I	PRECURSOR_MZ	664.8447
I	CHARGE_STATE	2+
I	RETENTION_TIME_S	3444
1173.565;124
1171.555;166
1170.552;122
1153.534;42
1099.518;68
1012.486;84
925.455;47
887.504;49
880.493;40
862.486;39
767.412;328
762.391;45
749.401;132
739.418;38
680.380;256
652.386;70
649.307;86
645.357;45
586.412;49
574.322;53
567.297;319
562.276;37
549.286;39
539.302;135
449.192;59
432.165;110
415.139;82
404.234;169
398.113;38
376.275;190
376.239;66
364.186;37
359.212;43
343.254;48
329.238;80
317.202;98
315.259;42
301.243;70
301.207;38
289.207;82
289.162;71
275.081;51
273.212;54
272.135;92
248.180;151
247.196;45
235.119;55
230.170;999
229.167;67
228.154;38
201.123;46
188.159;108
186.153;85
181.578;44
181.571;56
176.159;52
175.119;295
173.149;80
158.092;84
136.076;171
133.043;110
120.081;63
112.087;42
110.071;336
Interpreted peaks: y(1) +R 175.119 | y(2) +N 289.162 | y(3) +C(+57.02) 449.192 | y(4) +I 562.276 | y(5) +S 649.307 | y(6) +I 762.391 | y(7) +Y 925.455 | y(8) +S 1012.486 | b(1) +(+229.16)-S 317.202 | b(2) +S 404.234 | b(3) +Y 567.297 | b(4) +I 680.380 | b(5) +S 767.412 | b(6) +I 880.493 | y(1)-17 158.092 | y(2)-17 272.135 | y(3)-17 432.165 | b(3)-18 549.286 | b(5)-18 749.401 | b(6)-18 862.486 | a(1) 289.207 | a(2) 376.239 | a(3) 539.302 | a(4) 652.386 | a(5) 739.418 | int(IS) 201.123 | int(C(+57.02)N) 275.081 | int(SYI) 364.186 | R-17 immonium 112.087 | C(cam) immonium 133.043 | Y immonium 136.076 | tag ion 230.170
Leading candidate: (+229.16)-SSYISIC(+57.02)NR
Certainty: 99%
Modifications: a TMT 6/10/11-plex tag on the N-terminus and carbamidomethylation on C7 | Chemical formula: C53[13C]4H94N15[15N]O18S | Calculated mass: 1327.6757 Da | Intensity explained: 62% | Cleavages seen: 8 of 8 | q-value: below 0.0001 | Species: Mus musculus | Precursor neutral mass: 1327.675 Da | Order not shown by the fragments: none

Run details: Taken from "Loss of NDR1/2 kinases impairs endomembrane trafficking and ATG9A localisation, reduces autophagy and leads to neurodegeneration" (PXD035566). Organism: Mus musculus. Sample conditions: strain: C57BL/6J background; material: hippocampus; time: postnatal day 20; extract: total proteome (phospho-enrichment flow-through), high-pH reversed-phase fraction; tmt mix: 5 control and 5 Ndr1/2 double knockout hippocampi; fraction: high-pH fraction 4. Protein cleavage by trypsin. Peptides were fragmented with HCD and the spectra were recorded on Orbitrap Eclipse.